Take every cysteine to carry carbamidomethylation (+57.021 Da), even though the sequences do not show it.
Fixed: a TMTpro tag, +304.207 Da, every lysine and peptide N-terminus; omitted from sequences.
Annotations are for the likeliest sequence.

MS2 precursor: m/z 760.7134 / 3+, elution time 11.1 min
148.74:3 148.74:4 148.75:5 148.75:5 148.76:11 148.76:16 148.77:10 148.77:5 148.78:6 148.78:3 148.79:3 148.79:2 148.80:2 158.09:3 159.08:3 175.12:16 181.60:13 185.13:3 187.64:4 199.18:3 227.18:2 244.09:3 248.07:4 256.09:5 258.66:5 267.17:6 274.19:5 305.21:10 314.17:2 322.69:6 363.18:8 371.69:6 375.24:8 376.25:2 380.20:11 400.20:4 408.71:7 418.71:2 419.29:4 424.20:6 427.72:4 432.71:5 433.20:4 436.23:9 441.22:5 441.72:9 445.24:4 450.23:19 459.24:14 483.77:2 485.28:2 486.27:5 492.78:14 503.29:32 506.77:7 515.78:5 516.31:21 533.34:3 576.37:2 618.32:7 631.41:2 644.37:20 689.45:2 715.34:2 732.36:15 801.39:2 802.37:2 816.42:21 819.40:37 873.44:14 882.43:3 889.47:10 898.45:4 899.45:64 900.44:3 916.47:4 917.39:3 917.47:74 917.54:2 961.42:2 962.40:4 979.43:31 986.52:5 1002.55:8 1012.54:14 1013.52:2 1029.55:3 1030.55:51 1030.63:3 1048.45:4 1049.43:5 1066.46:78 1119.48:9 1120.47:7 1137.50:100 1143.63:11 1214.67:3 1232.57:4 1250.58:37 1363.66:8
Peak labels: y1 +R at 175.12, y2 +V at 274.19, y3 +T at 375.24, y4 +Q at 503.29, y5 +D at 618.32, y6 +N at 732.36, y7 +S at 819.40, y8 +C at 979.43, y9 +S at 1066.46, y10 +A at 1137.50, y11 +I at 1250.58, y12 +L at 1363.66, b2 +PN at 516.31, b3 +Q at 644.37, b5 +DG at 816.42, b6 +T at 917.47, b7 +L at 1030.55, b8 +I at 1143.63, b9 +A at 1214.67, y1-NH3 at 158.09, y4-H2O at 485.28, y4-NH3 at 486.27, y6-NH3 at 715.34, y7-H2O at 801.39, y7-NH3 at 802.37, y8-H2O at 961.42, y8-NH3 at 962.40, y9-H2O at 1048.45, y9-NH3 at 1049.43, y10-H2O at 1119.48, y10-NH3 at 1120.47, y11-H2O at 1232.57, b6-H2O at 899.45, b6-NH3 at 900.44, b7-H2O at 1012.54, b7-NH3 at 1013.52, a6 at 889.47, a7 at 1002.55, internal-GT at 159.08, internal-IA at 185.13, internal-LI-CO at 199.18, internal-LI at 227.18, internal-QD at 244.09, internal-SC at 248.07, intact tag at 305.21
Possible sequences: {"PNQDGTLIASCSNDQTVR": "99%"}
Mods: only the fixed ones | Formula: C86[13C]7H155N27[15N]2O35S | Intensity explained: 71% | Bond coverage: 15 of 17 | Source protein: Platelet-activating factor acetylhydrolase IB subunit beta (Pafah1b1, P63005) | Residues: 242-259 | Protein's organism: Mus musculus

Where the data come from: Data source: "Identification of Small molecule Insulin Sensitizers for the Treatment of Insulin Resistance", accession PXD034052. The sample originates from Mus musculus. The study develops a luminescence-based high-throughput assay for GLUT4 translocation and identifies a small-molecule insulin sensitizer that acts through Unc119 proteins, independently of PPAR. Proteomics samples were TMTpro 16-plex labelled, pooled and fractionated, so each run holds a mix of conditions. Digestion of the proteins employed trypsin. Instrument = Orbitrap Eclipse; fragmentation = HCD.